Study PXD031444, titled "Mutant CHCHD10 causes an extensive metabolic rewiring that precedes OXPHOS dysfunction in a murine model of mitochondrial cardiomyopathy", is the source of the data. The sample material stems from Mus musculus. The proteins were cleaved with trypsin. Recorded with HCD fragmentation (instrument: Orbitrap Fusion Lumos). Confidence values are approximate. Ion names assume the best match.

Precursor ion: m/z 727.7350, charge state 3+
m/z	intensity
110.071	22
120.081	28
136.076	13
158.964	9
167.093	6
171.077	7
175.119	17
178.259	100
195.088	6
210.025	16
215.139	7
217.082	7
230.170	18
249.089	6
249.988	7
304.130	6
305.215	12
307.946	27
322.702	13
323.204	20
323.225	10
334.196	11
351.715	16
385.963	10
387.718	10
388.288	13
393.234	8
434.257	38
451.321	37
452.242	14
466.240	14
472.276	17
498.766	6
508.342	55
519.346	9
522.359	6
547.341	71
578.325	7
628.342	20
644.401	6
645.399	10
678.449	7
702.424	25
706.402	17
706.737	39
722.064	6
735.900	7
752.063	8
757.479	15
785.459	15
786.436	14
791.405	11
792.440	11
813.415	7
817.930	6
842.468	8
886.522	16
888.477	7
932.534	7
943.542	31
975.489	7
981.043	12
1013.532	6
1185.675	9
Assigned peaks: 451.321 y1 | 508.342 y2 | 645.399 y3 | 323.204 y3^2 | 702.424 y4 | 351.715 y4^2 | 498.766 y6^2 | 817.930 y12^2 | 434.257 b1 | 547.341 b2 | 644.401 b3 | 757.479 b4 | 886.522 b5 | 943.542 b6 | 1185.675 b8 | 785.459 y5-64 | 932.534 y6-64 | 519.346 a2 | 706.402 precursor-64^3 | 722.064 precursor-17^3 | 167.093 int(GH-28) | 195.088 int(GH) | 110.071 imm(H) | 120.081 imm(F) | 305.215 tag ion | 706.737 precursor-64^3+i
Leading candidate: [TMTpro]-EIPIEGLEFM[Oxidation]GHGK[TMTpro] - 99%
Modified residues: a TMTpro tag on the N-terminus, oxidation on M10 and a TMTpro tag on K14
Elemental formula: C86[13C]14H159N19[15N]4O28S
Matched intensity: 52%
Bonds covered: 11 of 13